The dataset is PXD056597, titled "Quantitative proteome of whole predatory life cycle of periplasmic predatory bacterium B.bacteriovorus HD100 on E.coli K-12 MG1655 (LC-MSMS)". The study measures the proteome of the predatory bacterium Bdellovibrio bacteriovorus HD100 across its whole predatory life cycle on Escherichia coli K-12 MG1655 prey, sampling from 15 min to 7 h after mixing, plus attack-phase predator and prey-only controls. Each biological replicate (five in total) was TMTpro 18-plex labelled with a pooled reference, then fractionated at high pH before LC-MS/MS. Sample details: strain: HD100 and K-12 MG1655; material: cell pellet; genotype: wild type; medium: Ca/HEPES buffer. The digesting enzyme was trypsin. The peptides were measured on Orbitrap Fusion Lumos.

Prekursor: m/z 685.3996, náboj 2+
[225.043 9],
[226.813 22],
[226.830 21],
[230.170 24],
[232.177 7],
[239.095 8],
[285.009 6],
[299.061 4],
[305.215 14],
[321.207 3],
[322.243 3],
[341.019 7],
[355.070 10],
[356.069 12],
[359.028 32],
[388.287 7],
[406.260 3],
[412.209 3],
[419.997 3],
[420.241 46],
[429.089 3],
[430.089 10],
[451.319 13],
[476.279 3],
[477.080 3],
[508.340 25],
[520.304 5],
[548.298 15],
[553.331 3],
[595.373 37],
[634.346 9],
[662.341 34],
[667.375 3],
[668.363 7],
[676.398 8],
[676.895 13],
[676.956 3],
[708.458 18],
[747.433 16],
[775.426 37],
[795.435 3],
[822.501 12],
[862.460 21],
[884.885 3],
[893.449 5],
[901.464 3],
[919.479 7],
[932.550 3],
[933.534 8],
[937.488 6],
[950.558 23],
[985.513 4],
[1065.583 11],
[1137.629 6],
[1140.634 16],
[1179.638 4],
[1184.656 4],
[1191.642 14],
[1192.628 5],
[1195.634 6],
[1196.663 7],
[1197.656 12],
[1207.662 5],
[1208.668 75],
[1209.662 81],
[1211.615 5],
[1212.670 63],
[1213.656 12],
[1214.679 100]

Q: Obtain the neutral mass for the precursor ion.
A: Subtract 1.00728 from the m/z and multiply the result by 2: 1368.785 Da.

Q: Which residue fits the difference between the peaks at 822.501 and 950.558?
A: The spacing comes out at 128.057. That corresponds to glutamine (Q), residue mass 128.059.

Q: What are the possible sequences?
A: {"(tmtpro)-DQNLSGK(tmtpro)": "99%"}

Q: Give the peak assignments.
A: 305.215 -> whole tag; 420.241 -> b1; 451.319 -> y1; 508.340 -> y2; 520.304 -> a2; 548.298 -> b2; 595.373 -> y3; 634.346 -> a3; 662.341 -> b3; 676.398 -> precursor-H2O^2; 676.895 -> precursor-H2O^2 iso1; 708.458 -> y4; 747.433 -> a4; 775.426 -> b4; 822.501 -> y5; 862.460 -> b5; 901.464 -> b6-H2O; 919.479 -> b6; 932.550 -> y6-H2O; 933.534 -> y6-NH3; 950.558 -> y6

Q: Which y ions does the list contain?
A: y1, y2, y3, y4, y5 and y6.